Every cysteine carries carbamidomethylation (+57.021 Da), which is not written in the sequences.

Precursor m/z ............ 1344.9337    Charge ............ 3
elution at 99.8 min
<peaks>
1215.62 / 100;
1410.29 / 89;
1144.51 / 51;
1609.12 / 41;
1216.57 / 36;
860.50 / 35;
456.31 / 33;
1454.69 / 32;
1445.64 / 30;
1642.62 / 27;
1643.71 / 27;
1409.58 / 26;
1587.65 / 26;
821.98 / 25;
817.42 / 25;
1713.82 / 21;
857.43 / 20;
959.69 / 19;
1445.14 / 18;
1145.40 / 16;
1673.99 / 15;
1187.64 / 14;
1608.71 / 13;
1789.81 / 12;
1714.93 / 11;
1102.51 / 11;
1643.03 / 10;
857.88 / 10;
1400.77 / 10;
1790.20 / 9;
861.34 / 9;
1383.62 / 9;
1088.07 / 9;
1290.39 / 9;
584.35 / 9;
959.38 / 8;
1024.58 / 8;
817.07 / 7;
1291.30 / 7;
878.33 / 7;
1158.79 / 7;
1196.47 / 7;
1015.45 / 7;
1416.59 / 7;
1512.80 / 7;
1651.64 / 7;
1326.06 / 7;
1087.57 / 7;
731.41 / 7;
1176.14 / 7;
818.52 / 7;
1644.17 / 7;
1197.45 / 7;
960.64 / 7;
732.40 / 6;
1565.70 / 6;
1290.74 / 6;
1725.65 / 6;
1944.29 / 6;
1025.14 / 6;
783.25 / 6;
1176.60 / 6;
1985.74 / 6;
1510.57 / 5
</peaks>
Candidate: (+42.01)-ADTTKEEPTEAPAAGDEDDNGYAPEEEAQVEFQPLVK, probability 0.95
Modifications: acetylation on the N-terminus
Calculated monoisotopic mass: 4031.7920 Da
Precursor error: -3.2 ppm
Share of listed intensity explained: 69%
Cleavages seen: 19 of 36
Precursor neutral mass: 4031.779 Da
Explained peaks: 456.31: y4, 584.35: y5 +Q, 731.41: y6 +F, 860.50: y7 +E, 959.69: y8 +V, 1087.57: y9 +Q, 1158.79: y10 +A, 1416.59: y12 +EE, 821.98: y14++ +PE, 1713.82: y15 +A, 857.43: y15++, 1024.58: y18++ +NGY, 1290.39: y23++, 1326.06: y24++ +A, 1409.58: y26++ +PA, 1445.64: y27++ +A, 1609.12: y30++ +PTE, 817.42: b7, 1015.45: b9 +PT, 1144.51: b10 +E, 1215.62: b11 +A, 1383.62: b13 +PA, 1454.69: b14 +A, 878.33: b17++ +GDE, 1985.74: b19 +DD, 1196.47: b23++, 1587.65: b30++, 1651.64: b31++ +E, 1725.65: b32++ +F, 1944.29: b36++, 1400.77: y26-H2O++, 1642.62: y14 or b31-H2O++, 818.52: b7 13C, 861.34: y7 13C, 960.64: y8 13C, 1145.40: b10 13C, 1216.57: b11 13C, 1714.93: y15 13C

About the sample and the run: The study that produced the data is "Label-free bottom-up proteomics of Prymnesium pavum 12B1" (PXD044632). Sample from Prymnesium parvum. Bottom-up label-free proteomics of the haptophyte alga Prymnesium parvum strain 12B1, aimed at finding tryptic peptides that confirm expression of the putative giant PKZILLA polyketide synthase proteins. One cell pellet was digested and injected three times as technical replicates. The sample: strain: 12B1; material: lyophilized cell pellet; extract: tryptic peptides (urea/SDS lysate). Enzyme: trypsin. MS/MS on Orbitrap Fusion, fragmentation by CID. Fragments were measured at unit resolution, so match them within 0.5 m/z.